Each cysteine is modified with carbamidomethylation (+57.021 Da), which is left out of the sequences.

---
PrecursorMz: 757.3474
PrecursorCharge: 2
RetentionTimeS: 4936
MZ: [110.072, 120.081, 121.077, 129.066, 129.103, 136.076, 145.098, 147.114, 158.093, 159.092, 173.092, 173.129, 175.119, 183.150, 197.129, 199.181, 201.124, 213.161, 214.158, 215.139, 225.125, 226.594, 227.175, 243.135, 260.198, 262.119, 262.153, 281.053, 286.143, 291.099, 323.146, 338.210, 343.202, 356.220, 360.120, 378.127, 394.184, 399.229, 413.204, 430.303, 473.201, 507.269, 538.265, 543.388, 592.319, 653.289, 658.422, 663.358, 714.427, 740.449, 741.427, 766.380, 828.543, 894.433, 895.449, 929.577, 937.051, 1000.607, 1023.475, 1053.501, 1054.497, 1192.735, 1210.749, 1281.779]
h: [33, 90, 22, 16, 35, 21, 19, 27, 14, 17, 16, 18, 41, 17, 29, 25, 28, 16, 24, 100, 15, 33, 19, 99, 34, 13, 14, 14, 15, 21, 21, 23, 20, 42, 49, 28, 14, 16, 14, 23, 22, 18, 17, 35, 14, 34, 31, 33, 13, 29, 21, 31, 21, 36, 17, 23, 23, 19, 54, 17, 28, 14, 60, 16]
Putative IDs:
- (fo)-FDSLEQLDEFSR: fairly high
Calculated monoisotopic mass: 1512.6733 Da | Mass error: +4.6 ppm | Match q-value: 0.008 | Organism: Arabidopsis thaliana | Precursor neutral mass: 1512.680 Da | Order not shown by the fragments: F1-D2, E9-F10
Labelled peaks:
y1: 175.119
y2: 262.153
y4: 538.265
y5: 653.289
y6: 766.380
y7: 894.433
y8: 1023.475
b2: 291.099
b3: 378.127
y1-NH3: 158.093
b3-H2O: 360.120
b4-H2O: 473.201
imm F: 120.081

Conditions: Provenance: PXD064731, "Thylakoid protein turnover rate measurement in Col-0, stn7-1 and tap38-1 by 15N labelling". This sample is of Arabidopsis thaliana origin. Recorded for this sample: strain: Col-0; genotype: wild type; treatment: 15N metabolic labelling. Digestion protease: trypsin. Instrument and fragmentation method: Orbitrap Exploris 240, HCD.